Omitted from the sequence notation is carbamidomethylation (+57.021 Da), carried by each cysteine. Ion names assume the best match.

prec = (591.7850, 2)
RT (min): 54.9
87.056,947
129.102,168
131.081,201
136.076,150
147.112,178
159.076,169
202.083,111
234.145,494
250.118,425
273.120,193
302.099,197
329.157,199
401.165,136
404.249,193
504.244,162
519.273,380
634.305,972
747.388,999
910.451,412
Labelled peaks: immonium N 87.056, y1-H2O 129.102, a2 131.081, immonium Y 136.076, y1 147.112, b2 159.076, int(SN) 202.083, y2 234.145, b3 273.120, int(DDA) 302.099, int(DDAV) 401.165, y4 404.249, y5 519.273, y6 634.305, y7 747.388, y8 910.451
Top hit: ASNYIDDAVSK, probability 99%
PTMs: none
Formula: C50H79N13O20
Calculated mass: 1181.5564 Da
Precursor error: -0.8 ppm
Cleavages seen: 8 of 10
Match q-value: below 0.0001
Protein: Arylsulfatase (CHLRE_10g431800v5, A8IB85)
Protein positions: 242-252
Taxon: Chlamydomonas reinhardtii
Precursor neutral mass: 1181.555 Da
Residues whose order the peaks leave open: A1-S2, A8-V9

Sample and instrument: organism=Chlamydomonas reinhardtii. Soluble secretome of mating Chlamydomonas reinhardtii gametes (plus and minus mixed) was analysed to find proteases and cleaved extracellular matrix proteins such as pherophorins. Proteins were fractionated by SDS-PAGE gel slices and identified by LC-MS/MS. Runs are replicate secretome preparations without a comparison between conditions. Experimental condition: material: soluble secretome of mating gametes; extract: SDS-PAGE gel slice, tryptic digest. Proteins were cut into peptides with trypsin. Acquired on Orbitrap Fusion.